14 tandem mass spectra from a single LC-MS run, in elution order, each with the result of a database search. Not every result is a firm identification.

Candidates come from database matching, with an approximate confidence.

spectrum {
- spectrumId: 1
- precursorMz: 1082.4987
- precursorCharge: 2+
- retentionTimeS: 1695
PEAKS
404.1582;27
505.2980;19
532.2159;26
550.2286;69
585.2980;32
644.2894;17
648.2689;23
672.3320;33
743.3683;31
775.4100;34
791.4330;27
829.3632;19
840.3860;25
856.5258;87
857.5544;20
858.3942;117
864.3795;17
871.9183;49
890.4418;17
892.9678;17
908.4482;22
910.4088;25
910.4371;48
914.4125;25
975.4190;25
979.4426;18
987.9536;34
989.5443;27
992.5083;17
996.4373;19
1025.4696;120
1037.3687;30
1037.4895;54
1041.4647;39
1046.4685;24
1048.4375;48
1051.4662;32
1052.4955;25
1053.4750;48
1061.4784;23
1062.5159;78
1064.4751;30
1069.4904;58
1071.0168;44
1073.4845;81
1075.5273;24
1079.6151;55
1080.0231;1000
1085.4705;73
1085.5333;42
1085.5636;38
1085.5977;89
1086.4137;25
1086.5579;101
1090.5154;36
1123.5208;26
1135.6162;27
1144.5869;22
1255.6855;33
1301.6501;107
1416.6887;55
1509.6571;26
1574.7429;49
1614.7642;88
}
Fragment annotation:
- 1090.5154: y10
- 1614.7642: y15
- 871.9183: y16++
- 550.2286: b5
- 975.4190: b9
- 987.9536: y18-H2O++
- 404.1582: b4-H2O
- 532.2159: b5-H2O
- 829.3632: b8-NH3
- 1073.4845: precursor-H2O++
First choice: GNSYQPAQEVNSNQSALNDK
Confidence: toss-up

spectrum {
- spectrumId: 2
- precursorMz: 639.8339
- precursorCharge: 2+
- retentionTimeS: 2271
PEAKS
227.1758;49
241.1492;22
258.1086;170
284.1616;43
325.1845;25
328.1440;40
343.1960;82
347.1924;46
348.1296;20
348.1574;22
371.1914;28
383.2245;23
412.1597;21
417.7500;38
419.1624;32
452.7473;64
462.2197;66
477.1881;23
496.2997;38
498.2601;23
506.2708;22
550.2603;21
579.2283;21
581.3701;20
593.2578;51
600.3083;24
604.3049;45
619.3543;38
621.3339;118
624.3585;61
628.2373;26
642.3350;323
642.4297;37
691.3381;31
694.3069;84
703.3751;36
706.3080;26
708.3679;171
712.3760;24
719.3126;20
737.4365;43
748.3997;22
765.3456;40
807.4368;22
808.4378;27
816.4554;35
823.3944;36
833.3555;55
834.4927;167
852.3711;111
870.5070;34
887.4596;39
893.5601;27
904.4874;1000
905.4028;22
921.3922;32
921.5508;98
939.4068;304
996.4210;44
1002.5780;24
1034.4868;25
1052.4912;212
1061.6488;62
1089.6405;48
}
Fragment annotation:
- 347.1924: y3
- 462.2197: y4
- 593.2578: y5
- 694.3069: y6
- 765.3456: y7
- 852.3711: y8
- 939.4068: y9
- 1052.4912: y10
- 227.1758: b2
- 921.3922: y9-H2O
- 1034.4868: y10-H2O
- 419.1624: int. ATMD
First choice: LLISSATMDAEK
Confidence: near certain
Molecular formula: C54H95N13O20S; Order taken from the database: A10-K12

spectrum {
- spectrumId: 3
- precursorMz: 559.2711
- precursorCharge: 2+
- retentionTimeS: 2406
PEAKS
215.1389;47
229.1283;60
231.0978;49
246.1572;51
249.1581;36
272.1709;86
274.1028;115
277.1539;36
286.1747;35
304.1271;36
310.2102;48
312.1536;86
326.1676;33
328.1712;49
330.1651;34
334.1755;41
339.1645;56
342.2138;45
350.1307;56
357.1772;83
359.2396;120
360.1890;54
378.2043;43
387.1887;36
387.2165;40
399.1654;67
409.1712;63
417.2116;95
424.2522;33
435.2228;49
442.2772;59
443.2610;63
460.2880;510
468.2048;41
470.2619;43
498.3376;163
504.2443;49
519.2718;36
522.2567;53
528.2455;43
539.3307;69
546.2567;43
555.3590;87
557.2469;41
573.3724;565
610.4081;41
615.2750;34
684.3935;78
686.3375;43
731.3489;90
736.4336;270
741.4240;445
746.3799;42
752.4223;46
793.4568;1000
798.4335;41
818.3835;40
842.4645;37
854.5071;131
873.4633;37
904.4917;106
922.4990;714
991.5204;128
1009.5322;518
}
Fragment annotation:
- 519.2718: y3
- 731.3489: y5
- 818.3835: y6
- 387.1887: b4
- 357.1772: y5-H2O++
First choice: TTPSPDWWK
Confidence: very likely
Molecular formula: C53H72N12O15; Order taken from the database: T1-P3, P5-D6, W7-K9

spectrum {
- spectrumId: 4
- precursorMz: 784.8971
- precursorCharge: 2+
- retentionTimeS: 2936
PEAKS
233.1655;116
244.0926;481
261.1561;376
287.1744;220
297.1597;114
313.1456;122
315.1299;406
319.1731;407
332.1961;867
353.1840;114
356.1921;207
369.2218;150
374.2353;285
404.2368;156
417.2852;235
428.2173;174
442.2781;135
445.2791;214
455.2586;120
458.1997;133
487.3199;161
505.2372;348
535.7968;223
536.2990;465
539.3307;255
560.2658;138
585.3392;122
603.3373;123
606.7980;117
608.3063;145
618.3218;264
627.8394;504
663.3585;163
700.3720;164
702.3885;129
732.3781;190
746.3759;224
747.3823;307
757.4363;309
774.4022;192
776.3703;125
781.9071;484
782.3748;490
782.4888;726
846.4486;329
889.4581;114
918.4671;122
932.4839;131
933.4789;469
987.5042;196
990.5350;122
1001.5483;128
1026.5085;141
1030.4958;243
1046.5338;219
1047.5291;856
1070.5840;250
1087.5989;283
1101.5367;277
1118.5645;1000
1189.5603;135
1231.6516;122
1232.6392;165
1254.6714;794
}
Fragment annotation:
- 603.3373: y5
- 1070.5840: y9
- 535.7968: y9++
- 1254.6714: y11
- 627.8394: y11++
- 663.3585: y12++
- 244.0926: b2
- 315.1299: b3
- 585.3392: y5-H2O
First choice: DQAPSPQLELDISR
Confidence: very likely
Molecular formula: C66H109N19O25; Order taken from the database: D1-Q2, P4-S5, P6-E9, L10-R14

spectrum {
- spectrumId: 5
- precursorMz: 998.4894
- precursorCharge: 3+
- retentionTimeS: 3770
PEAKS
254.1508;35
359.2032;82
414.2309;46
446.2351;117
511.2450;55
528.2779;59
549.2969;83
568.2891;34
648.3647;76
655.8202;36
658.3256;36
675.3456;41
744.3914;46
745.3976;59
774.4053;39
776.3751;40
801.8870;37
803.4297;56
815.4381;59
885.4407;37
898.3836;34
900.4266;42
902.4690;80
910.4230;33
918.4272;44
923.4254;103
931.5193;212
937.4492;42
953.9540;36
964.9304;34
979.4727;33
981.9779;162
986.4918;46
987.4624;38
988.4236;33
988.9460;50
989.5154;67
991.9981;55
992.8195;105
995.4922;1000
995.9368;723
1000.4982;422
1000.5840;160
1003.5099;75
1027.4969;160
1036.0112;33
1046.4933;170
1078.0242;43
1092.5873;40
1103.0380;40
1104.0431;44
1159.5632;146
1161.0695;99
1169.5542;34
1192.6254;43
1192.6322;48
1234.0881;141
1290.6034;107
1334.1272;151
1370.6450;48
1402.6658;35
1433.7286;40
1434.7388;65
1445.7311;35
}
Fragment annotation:
- 923.4254: y8
- 1159.5632: y10
- 1046.4933: y18++
- 1103.0380: y19++
- 1290.6034: y22++
- 1334.1272: y23++
- 414.2309: b5
- 528.2779: b6
- 675.3456: b7
- 902.4690: b9
- 986.4918: b18++
- 1036.0112: b19++
- 988.9460: y17-H2O++
- 511.2450: b6-NH3
- 658.3256: b7-NH3
- 885.4407: b9-NH3
- 1027.4969: b19-NH3++
- 1234.0881: b23-NH3++
- 992.8195: precursor-NH3+++
First choice: LAAASNFNLPVVLMDDYHVPSQTYGDR
Confidence: very likely
Molecular formula: C133H201N35O42S; Order taken from the database: L1-A4, P10-Y17, P20-R27

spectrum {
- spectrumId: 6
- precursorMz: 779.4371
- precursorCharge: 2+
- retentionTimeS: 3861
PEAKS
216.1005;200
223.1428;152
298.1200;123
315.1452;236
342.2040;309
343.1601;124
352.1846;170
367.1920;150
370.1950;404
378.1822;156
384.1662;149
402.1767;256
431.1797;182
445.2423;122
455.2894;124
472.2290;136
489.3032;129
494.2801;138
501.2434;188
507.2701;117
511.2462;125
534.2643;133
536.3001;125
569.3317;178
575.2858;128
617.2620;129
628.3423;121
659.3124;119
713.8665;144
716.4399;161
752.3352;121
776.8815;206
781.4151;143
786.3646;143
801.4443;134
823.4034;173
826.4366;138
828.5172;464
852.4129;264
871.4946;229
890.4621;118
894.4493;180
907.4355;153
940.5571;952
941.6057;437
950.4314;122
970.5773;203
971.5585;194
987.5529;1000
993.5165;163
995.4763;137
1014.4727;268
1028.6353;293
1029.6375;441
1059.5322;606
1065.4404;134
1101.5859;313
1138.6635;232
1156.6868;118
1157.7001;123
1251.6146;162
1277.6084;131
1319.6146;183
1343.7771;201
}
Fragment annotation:
- 828.5172: y7
- 941.6057: y8
- 1028.6353: y9
- 1156.6868: y10
- 216.1005: b2
- 402.1767: b3
- 617.2620: b5
- 1138.6635: y10-H2O
- 384.1662: b3-H2O
- 1157.7001: y10 isotope
First choice: SQWQSLINLDIIK
Confidence: very likely
Molecular formula: C71H116N18O21; Order taken from the database: S1-Q2, I7-K13

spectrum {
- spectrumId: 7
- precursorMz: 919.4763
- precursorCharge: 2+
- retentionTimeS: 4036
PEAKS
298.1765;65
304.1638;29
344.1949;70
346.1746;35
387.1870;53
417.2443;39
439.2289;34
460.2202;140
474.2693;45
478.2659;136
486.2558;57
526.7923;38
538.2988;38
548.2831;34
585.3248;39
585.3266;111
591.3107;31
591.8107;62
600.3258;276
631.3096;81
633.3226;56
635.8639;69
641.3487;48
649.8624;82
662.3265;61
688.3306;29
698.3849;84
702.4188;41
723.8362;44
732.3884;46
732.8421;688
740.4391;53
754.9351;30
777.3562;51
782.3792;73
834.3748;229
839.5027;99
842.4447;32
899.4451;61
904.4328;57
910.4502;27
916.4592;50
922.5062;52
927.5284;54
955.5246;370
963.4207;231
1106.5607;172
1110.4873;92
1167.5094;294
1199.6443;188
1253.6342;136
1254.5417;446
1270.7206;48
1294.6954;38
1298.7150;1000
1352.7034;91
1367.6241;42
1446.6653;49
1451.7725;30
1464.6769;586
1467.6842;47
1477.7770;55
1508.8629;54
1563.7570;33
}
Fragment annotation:
- 1106.5607: y10
- 1253.6342: y11
- 1352.7034: y12
- 1451.7725: y13
- 387.1870: b4
- 486.2558: b5
- 585.3248: b6
- 732.3884: b7
First choice: GSELVVFPEAFIGGYPR
Confidence: very likely
Molecular formula: C87H128N20O24; Order taken from the database: G1-L4, P8-R17

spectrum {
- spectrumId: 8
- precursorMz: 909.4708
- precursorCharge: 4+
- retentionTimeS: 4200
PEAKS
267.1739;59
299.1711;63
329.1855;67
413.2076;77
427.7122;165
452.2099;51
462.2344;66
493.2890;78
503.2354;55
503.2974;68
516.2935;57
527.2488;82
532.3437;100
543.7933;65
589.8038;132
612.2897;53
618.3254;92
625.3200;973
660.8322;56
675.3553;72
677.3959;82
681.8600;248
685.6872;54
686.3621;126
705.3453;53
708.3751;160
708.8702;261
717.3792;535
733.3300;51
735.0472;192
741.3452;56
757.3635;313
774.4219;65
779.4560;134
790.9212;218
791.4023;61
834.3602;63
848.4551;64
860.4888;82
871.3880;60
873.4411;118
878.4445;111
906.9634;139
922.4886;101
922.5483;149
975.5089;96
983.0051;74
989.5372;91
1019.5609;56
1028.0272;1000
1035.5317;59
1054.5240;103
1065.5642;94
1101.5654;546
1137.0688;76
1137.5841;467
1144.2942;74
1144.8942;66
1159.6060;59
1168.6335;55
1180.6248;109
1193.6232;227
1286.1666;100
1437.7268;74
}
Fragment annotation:
- 503.2974: y4
- 618.3254: y5
- 1054.5240: y9
- 848.4551: y15++
- 1028.0272: y18++
- 685.6872: y18+++
- 1101.5654: y19++
- 1137.0688: y20++
- 1193.6232: y21++
- 1286.1666: y23++
- 757.3635: b6
- 427.7122: b7++
- 589.8038: b10++
- 625.3200: b11++
- 681.8600: b12++
- 717.3792: b13++
- 790.9212: b14++
- 675.3553: y12-H2O++
- 708.3751: b13-H2O++
- 708.8702: b13-NH3++
- 299.1711: int. INA
First choice: YLHSQQPPINALAFPDFSQISLLLAHDDQISR
Confidence: very likely
Molecular formula: C165H252N44O49; Order taken from the database: Y1-Q6, P8-I9, P15-F17, S18-L23, L24-D27, Q29-R32

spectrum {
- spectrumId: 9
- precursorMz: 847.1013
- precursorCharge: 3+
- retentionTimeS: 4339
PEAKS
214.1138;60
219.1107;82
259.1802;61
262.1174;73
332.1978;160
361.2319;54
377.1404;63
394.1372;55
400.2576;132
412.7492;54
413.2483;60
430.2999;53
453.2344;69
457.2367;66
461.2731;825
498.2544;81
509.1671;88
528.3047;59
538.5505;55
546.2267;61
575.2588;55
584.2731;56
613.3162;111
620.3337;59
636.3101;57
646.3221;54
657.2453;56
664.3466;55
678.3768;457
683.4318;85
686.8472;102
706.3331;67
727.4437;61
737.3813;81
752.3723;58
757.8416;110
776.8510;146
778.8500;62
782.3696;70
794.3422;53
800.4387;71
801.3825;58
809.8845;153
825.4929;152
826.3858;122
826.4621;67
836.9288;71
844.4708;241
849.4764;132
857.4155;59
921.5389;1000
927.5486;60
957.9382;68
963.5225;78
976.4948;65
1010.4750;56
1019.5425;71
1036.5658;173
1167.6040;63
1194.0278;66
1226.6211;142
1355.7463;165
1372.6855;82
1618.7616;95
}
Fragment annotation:
- 430.2999: y4
- 727.4437: y7
- 412.7492: y8++
- 921.5389: y9
- 461.2731: y9++
- 1036.5658: y10
- 1167.6040: y11
- 1226.6211: y22++
- 849.4764: b8
- 963.5225: b9
- 613.3162: b11++
- 1372.6855: b12
- 686.8472: b12++
- 752.3723: b13++
- 1618.7616: b14
- 809.8845: b14++
- 1019.5425: y10-NH3
- 801.3825: b14-NH3++
- 262.1174: int. NF
- 509.1671: int. DFMD
First choice: SLGIHDLINFDFMDPPPAEALVK
Confidence: very likely
Molecular formula: C117H179N27O34S; Order taken from the database: L2-I8, F10-D11, P17-E19, A20-K23

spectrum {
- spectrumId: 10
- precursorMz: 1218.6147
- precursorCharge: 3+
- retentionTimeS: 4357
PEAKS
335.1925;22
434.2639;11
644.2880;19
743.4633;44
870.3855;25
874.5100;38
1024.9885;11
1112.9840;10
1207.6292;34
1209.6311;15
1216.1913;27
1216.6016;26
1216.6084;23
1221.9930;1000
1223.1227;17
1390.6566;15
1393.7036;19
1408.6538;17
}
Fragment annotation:
- 335.1925: y3
- 434.2639: y4
- 743.4633: y7
- 874.5100: y8
- 1207.6292: y11
- 1393.7036: y13
- 644.2880: b6
- 870.3855: b8
- 1408.6538: b13
- 1390.6566: b13-H2O
First choice: ATQVDEPEPQVDVSLGASGPALVGEDFAMPIVVTSK
Confidence: very likely
Molecular formula: C160H257N39O56S; Order taken from the database: A1-E6, P7-E8, P9-V13, S14-V23, G24-E25, D26-A28, P30-V32, T34-K36

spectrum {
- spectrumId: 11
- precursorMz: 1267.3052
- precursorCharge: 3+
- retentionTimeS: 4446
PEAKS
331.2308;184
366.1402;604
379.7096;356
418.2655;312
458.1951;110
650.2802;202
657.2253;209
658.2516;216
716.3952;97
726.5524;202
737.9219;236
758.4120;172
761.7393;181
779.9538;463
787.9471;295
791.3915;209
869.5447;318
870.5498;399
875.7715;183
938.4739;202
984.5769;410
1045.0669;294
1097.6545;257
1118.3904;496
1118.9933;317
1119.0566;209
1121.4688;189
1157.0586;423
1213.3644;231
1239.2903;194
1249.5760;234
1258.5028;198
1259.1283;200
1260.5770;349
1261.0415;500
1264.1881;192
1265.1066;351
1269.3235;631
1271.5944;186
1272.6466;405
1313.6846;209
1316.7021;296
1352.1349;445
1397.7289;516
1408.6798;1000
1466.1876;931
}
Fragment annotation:
- 331.2308: y3
- 418.2655: y4
- 869.5447: y8
- 984.5769: y9
- 1097.6545: y10
- 1352.1349: b25++
- 1408.6798: b26++
- 1466.1876: b27++
First choice: TLEAQLEDSTSSKPEPVDDVAVEDFLDPQLLSALK
Confidence: toss-up

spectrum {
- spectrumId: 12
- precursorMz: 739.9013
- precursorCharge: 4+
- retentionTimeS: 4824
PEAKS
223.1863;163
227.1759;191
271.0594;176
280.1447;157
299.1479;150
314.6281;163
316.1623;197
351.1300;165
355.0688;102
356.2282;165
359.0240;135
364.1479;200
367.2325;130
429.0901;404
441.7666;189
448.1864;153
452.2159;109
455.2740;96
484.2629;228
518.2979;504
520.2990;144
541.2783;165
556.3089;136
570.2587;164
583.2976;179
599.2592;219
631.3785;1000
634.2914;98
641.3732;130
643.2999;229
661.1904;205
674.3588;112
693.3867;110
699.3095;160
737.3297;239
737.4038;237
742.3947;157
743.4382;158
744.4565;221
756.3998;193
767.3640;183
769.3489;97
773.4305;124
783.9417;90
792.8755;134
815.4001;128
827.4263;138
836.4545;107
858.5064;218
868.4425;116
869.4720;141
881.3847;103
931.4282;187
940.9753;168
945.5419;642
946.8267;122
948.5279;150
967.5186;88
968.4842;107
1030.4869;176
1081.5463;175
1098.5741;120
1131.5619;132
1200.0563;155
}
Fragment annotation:
- 518.2979: y5
- 631.3785: y6
- 744.4565: y7
- 858.5064: y8
- 945.5419: y9
- 227.1759: b2
- 756.3998: b7
- 869.4720: b8
- 827.4263: b15++
- 836.4545: y16-H2O++
- 367.2325: b4-H2O
- 940.9753: b18-H2O++
- 1098.5741: b21-NH3++
First choice: IISAQDQLVEVAKEEASSISNIIAQATK
Confidence: very likely
Molecular formula: C127H218N34O46; Order taken from the database: S3-Q7, V9-E15, A16-I19, A24-K28

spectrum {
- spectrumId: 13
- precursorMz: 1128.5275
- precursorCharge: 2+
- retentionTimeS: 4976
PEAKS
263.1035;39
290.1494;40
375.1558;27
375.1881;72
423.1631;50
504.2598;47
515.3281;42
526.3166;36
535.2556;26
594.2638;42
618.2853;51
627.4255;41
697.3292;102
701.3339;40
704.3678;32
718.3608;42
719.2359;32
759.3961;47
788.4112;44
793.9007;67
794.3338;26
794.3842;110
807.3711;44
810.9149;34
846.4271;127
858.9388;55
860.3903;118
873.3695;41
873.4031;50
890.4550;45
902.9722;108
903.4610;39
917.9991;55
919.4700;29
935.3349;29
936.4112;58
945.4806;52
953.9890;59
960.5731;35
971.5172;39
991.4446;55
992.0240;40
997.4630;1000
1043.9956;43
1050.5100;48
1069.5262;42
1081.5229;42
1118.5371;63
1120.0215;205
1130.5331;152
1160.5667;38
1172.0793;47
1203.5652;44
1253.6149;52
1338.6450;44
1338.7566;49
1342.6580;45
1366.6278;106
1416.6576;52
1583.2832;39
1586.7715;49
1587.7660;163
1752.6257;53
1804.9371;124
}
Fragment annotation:
- 290.1494: y2
- 759.3961: y6
- 890.4550: y7
- 1118.5371: y9
- 997.4630: y17++
- 991.4446: b9
- 1366.6278: b12
- 873.4031: y7-NH3
- 1120.0215: precursor-NH3++
First choice: YVPSDSNDIFDIMNLLEDR
Confidence: very likely
Molecular formula: C98H150N24O35S; Order taken from the database: Y1-V2, P3-I9, D11-I12, N14-E17, D18-R19

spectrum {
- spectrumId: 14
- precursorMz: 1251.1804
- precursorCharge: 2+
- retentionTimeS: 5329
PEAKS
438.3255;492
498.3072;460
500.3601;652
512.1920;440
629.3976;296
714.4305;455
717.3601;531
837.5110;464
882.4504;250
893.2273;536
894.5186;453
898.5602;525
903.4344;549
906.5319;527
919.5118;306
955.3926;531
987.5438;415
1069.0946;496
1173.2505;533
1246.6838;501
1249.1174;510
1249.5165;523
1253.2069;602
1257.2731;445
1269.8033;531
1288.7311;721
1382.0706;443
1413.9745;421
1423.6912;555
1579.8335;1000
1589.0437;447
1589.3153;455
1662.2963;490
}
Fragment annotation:
- 500.3601: y4
- 629.3976: y5
- 898.5602: y8
- 1288.7311: y12
- 837.5110: b8
- 906.5319: b9-H2O
First choice: LLPIVDVSSSDSGAFDGVLELLVR
Confidence: toss-up

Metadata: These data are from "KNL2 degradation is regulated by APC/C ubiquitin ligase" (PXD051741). The biological source of the sample is Arabidopsis thaliana. Sample details: extract: IgG bead affinity purification, in-gel tryptic digest. Proteolysis: trypsin. Instrument | maXis.